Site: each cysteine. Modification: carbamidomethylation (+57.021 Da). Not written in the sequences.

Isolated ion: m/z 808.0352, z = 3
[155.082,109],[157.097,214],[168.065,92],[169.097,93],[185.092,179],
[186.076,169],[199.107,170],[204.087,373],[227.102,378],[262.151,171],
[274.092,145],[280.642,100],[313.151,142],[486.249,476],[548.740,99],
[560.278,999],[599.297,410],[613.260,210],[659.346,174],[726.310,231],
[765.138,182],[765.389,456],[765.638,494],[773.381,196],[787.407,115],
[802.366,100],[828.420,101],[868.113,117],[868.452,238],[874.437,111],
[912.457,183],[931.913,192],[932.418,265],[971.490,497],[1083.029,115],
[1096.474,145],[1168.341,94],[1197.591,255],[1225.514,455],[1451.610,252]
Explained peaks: 262.15 (y2), 560.28 (y6), 280.64 (y6^2), 659.35 (y7), 787.41 (y8), 874.44 (y9), 971.49 (y10), 486.25 (y10^2), 1197.59 (y12), 599.30 (y12^2), 185.09 (b2), 1096.47 (b10), 548.74 (b10^2), 1225.51 (b11), 613.26 (b11^2), 1451.61 (b13), 726.31 (b13^2), 931.91 (b17^2), 157.10 (a2), 802.37 (p-17^3), 155.08 (int. PG), 169.10 (int. PA), 199.11 (int. EP-28), 227.10 (int. EP), 313.15 (int. PSQ), 932.42 (b17^2 isotope)
Putative peptide: SPADELSHCVEPEPSQVPGGSSR - 90%
Modified residues: only the fixed ones
Calculated mass: 2421.0867 Da
Intensity explained: 69%
Cleavages seen: 9 of 22

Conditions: Peptides were produced with trypsin as the protease. Fragmentation by HCD.